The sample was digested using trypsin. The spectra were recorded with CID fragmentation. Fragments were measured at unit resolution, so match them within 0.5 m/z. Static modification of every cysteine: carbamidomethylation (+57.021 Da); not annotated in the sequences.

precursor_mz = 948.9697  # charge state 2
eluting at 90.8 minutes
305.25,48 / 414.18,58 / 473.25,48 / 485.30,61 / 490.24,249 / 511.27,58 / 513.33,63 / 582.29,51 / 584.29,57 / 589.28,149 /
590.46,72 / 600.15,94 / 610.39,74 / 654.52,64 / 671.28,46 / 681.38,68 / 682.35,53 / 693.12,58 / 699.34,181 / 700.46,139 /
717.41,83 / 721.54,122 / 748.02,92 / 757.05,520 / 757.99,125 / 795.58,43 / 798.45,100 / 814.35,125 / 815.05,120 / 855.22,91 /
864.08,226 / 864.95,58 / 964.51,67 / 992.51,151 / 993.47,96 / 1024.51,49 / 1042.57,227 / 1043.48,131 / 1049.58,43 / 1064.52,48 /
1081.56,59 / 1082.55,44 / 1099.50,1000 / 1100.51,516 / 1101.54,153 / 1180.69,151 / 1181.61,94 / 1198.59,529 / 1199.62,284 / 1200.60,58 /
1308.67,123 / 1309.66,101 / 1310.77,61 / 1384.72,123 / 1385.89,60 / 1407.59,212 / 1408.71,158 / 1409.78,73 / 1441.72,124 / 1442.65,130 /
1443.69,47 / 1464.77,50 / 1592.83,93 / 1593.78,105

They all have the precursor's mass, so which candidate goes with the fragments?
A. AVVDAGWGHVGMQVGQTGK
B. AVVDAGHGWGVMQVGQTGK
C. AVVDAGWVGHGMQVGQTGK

Answer: C, AVVDAGWVGHGMQVGQTGK. How many b and y ions does each candidate match? 24 for A, 20 for B and 27 for C.

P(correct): 0.99
Identified fragments:
305.25  y3
473.25  y5-NH3
485.30  a6
490.24  y5
513.33  b6
589.28  y6
590.46  y6 isotope
600.15  y12^2
671.28  a7
681.38  b7-H2O
693.12  y13^2
699.34  b7
717.41  y7
721.54  y14^2
748.02  y15-H2O^2
757.05  y15^2
798.45  b8
814.35  y16^2
864.08  y17^2
964.51  a10
992.51  b10
993.47  b10 isotope
1024.51  y10-H2O
1042.57  y10
1043.48  y10 isotope
1049.58  b11
1081.56  y11-H2O
1099.50  y11
1100.51  y11 isotope
1180.69  b12 or y12-H2O
1198.59  y12
1199.62  y12 isotope
1308.67  b13
1309.66  b13 isotope
1384.72  y13
1385.89  y13 isotope
1407.59  b14
1408.71  b14 isotope
1441.72  y14
1442.65  y14 isotope
1464.77  b15
1592.83  b16
1593.78  b16 isotope